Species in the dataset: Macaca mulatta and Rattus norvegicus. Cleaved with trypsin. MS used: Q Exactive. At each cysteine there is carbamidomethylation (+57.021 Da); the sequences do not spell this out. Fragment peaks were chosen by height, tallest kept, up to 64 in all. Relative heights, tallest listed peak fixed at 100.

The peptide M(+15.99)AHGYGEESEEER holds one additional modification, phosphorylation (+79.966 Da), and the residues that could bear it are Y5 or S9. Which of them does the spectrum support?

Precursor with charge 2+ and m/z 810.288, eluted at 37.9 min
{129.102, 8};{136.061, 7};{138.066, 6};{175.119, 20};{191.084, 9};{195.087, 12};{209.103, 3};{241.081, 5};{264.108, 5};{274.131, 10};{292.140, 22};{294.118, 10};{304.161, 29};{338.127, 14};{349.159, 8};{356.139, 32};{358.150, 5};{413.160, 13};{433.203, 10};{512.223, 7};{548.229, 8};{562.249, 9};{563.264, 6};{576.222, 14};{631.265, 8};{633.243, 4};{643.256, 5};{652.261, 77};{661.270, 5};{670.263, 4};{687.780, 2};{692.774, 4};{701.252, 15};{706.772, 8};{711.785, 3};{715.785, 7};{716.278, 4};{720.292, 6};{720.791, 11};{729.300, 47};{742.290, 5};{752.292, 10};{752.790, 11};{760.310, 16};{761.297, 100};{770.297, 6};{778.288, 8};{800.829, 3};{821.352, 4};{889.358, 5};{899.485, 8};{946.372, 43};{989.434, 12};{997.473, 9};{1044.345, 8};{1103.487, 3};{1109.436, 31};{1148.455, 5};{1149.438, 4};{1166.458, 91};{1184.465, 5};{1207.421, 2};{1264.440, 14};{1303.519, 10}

Modification site S9, peptide M(+15.99)AHGYGEES(+79.97)EEER. b5 at 576.222, b6 at 633.243 and y8 at 1044.345 can be explained by S9 but not by Y5.

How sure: 99%
Peak labels:
prec-98^2: 761.297
y10-98: 1166.458
y11-98^2: 652.261
y8-98: 946.372
b3: 356.139
y9-98: 1109.436
y2: 304.161
b3-64: 292.140
y1: 175.119
y6-98: 760.310
y11^2: 701.252
b3-18: 338.127
y10: 1264.440
b5: 576.222
b4: 413.160
internal HG: 195.087
y3: 433.203
y11-98: 1303.519
y4: 562.249
a2: 191.084
prec-64^2: 778.288
a5: 548.229
y5-98: 631.265
y8: 1044.345
b4-64: 349.159
b5-64: 512.223
y7-98: 889.358
internal HGY: 358.150
b6: 633.243
internal AH: 209.103
y12-98^2: 687.780
y9: 1207.421